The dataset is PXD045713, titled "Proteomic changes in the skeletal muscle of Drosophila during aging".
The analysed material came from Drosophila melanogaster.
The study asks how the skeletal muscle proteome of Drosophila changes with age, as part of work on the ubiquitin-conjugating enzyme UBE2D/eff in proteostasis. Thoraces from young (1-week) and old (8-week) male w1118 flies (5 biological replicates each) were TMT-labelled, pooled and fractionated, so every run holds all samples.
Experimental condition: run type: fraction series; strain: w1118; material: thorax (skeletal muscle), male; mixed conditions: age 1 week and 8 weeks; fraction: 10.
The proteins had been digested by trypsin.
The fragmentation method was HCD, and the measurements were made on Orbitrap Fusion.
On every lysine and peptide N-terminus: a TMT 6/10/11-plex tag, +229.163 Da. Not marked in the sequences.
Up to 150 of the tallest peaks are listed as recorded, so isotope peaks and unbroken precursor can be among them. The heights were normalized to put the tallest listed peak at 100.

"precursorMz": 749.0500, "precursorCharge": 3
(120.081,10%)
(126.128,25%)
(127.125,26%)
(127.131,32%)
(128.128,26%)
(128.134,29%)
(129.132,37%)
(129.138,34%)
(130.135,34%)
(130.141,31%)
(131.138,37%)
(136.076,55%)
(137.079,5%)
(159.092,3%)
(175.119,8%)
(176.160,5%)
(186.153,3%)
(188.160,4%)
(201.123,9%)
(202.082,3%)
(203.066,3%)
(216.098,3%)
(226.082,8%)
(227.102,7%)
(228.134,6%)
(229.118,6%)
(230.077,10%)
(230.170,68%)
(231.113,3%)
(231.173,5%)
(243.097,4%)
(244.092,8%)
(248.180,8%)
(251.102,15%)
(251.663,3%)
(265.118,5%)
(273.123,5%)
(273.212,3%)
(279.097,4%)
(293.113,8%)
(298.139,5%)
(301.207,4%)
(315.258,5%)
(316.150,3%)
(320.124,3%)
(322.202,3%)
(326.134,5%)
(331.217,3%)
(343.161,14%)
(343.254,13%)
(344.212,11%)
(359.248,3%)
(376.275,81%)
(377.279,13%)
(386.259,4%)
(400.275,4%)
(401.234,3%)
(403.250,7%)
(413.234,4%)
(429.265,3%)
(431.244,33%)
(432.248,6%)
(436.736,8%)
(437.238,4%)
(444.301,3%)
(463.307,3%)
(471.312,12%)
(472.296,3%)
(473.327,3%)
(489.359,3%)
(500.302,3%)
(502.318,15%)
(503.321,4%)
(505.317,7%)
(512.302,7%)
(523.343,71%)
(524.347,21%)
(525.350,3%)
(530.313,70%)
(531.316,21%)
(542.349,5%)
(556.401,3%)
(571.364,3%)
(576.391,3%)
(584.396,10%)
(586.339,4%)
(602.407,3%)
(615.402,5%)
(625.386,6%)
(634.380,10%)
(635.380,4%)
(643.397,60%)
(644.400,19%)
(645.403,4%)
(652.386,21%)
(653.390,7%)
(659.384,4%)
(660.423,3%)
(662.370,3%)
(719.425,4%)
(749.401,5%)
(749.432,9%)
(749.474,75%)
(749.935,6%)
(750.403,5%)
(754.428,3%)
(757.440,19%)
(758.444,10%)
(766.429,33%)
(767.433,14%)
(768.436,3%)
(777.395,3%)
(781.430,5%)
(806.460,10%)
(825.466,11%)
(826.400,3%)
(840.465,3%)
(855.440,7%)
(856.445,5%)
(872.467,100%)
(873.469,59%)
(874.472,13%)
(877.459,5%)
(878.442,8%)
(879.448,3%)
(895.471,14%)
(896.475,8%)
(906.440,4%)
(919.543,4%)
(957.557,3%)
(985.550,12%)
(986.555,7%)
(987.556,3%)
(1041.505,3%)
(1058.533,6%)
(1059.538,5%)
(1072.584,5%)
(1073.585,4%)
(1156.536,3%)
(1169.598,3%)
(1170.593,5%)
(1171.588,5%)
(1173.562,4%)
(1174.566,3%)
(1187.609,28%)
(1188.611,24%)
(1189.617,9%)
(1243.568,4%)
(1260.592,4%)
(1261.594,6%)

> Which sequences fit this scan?
  NSVLNDLSDYENEFK: 99%

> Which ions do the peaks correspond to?
mz,ion
872.47,b6
376.28,y1
523.34,y2
530.31,b3
230.17,tag ion
643.40,b4
873.47,b6 iso1
136.08,Imm-Y
131.14,tag reporter
129.13,tag reporter
130.14,tag reporter
129.14,tag reporter
766.43,y4
431.24,b2
127.13,tag reporter
130.14,tag reporter
128.13,tag reporter
1187.61,b9
127.13,tag reporter
128.13,tag reporter
126.13,tag reporter
1188.61,b9 iso1
652.39,y3
531.32,b3 iso1
524.35,y2 iso1
644.40,b4 iso1
757.44,b5
251.10,internal DY-CO
502.32,a3
767.43,y4 iso1
895.47,y5
343.16,internal LND
874.47,b6 iso2
377.28,y1 iso1
985.55,b7
344.21,b1
758.44,b5 iso1
230.08,internal ND
120.08,Imm-F
634.38,y3-H2O
1189.62,b9 iso2
201.12,internal LS
896.48,y5 iso1
226.08,internal EN-H2O
244.09,internal EN
293.11,internal YE
878.44,y5-NH3
512.30,b3-H2O
403.25,a2
653.39,y3 iso1
855.44,b6-NH3
986.56,b7 iso1
228.13,internal LN
229.12,internal DL
1058.53,y6
625.39,b4-H2O
432.25,b2 iso1
1059.54,y6 iso1
615.40,a4
877.46,y5-H2O
231.17,tag ion iso1
1072.58,b8
298.14,internal DLS-H2O
856.45,b6-NH3 iso1
265.12,internal YE-CO
1170.59,b9-NH3
1171.59,b9-NH3 iso1
137.08,Imm-Y iso1
413.23,b2-H2O
1243.57,y8-NH3
635.38,y3-H2O iso1
503.32,a3 iso1
1173.56,y7
645.40,b4 iso2
1260.59,y8
279.10,internal DY
1073.59,b8 iso1
316.15,internal DLS
879.45,y5-NH3 iso1
1169.60,b9-H2O
216.10,internal EN-CO
202.08,internal ND-CO
1156.54,y7-NH3
957.56,a7
203.07,internal SD
1174.57,y7 iso1
525.35,y2 iso2
987.56,b7 iso2
1041.51,y6-NH3
359.25,y1-NH3
768.44,y4 iso2